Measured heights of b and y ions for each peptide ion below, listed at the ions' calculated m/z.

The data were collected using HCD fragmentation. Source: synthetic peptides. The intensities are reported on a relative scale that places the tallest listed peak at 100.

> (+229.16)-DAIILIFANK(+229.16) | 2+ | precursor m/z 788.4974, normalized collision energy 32
345.197 35 b1+
376.276 23 y1+
416.234 51 b2+
490.319 34 y2+
529.318 100 b3+
561.356 45 y3+
642.402 95 b4+
708.424 98 y4+
755.486 97 b5+
821.508 65 y5+
868.570 70 b6+
934.592 69 y6+
1015.639 25 b7+
1047.676 61 y7+
1086.676 16 b8+
1160.760 18 y8+
1200.719 5 b9+
1231.798 15 y9+

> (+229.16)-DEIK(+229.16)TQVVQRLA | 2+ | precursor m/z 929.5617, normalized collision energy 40
203.139 9 y2+
359.240 19 y3+
487.299 26 y4+
586.367 17 y5+
587.348 100 b6++
636.404 12 y9++
636.882 50 b7++
685.436 16 y6+
686.416 31 b8++
750.445 20 b9++
813.494 16 y7+
828.496 12 b10++
914.542 20 y8+
1045.629 6 b5+
1173.688 17 b6+
1271.800 15 y9+
1272.756 14 b7+

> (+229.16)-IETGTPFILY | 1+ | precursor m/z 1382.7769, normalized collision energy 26
343.254 5 b1+
472.297 11 b2+
573.345 12 b3+
630.366 11 b4+
652.370 11 y5+
731.414 100 b5+
753.418 2 y6+
828.466 1 b6+
911.487 2 y8+
975.535 40 b7+
1040.530 4 y9+
1088.619 97 b8+
1201.703 92 b9+

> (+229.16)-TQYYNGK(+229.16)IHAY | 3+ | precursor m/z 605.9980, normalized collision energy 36
182.081 6 y1+
253.118 3 y2+
331.218 3 b1+
390.177 11 y3+
459.276 27 b2+
516.295 2 y7++
622.340 35 b3+
657.366 100 b7++
713.908 52 b8++
782.438 3 b9++
785.403 11 b4+
899.446 4 b5+
917.541 3 y6+
956.468 3 b6+
1031.583 4 y7+
1194.647 2 y8+

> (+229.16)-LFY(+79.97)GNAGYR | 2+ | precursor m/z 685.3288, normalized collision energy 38
175.119 100 y1+
338.182 17 y2+
343.254 87 b1+
395.204 29 y3+
466.241 26 y4+
490.323 37 b2+
514.205 6 y8++
580.284 10 y5+
637.305 25 y6+
733.352 26 b3+
790.374 16 b4+
880.335 19 y7+
904.417 55 b5+
975.454 29 b6+
1027.403 54 y8+
1032.475 44 b7+

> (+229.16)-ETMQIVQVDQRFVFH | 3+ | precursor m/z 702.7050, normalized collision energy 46
156.077 100 y1+
303.145 15 y2+
359.213 30 b1+
402.214 2 y3+
460.260 62 b2+
591.301 49 b3+
705.383 2 y5+
719.360 62 b4+
779.416 1 b11++
832.444 12 b5+
833.442 12 y6+
931.512 3 b6+
948.469 1 y7+
1059.571 1 b7+
1175.596 1 y9+
1274.664 1 y10+